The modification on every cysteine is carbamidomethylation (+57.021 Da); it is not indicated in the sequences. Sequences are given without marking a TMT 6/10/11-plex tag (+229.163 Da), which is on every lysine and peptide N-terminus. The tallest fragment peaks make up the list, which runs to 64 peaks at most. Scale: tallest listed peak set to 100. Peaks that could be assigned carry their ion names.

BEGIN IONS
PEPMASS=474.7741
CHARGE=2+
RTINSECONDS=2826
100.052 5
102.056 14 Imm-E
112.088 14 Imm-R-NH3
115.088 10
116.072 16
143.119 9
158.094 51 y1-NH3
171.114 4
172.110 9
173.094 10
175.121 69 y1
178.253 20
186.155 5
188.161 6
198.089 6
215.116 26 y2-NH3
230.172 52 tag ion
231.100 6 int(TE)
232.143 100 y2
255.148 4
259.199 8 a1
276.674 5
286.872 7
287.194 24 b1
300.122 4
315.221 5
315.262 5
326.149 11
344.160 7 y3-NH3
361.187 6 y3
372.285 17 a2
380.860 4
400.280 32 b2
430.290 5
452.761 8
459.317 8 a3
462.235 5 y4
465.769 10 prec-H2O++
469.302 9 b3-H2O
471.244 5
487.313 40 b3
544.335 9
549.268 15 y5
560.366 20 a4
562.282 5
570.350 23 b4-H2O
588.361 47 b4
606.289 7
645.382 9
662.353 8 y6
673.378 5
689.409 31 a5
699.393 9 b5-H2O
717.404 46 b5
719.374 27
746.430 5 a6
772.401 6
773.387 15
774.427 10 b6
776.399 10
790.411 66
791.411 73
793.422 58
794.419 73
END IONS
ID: GLSTEGR
Estimated probability: 0.99
PTMs: only the fixed ones
Calculated monoisotopic mass: 947.5239 Da
Error: +10.3 ppm
Share of listed intensity explained: 58%
Bonds covered: 6 of 6
Source protein: tRNA uridine 5-carboxymethylaminomethyl modification enzyme MnmG (mnmG, B8G0L2)
Taxon: Desulfitobacterium hafniense
Residues the ladder does not order: none

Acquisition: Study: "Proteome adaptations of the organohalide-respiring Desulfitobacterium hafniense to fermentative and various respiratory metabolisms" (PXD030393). Sample organism: Desulfitobacterium hafniense DCB-2. The sample: strain: DCB-2; material: cells; extract: OFF-Gel peptide fraction; fraction: 06. Enzyme: trypsin. Instrument: Orbitrap Fusion Lumos (fragmentation by HCD).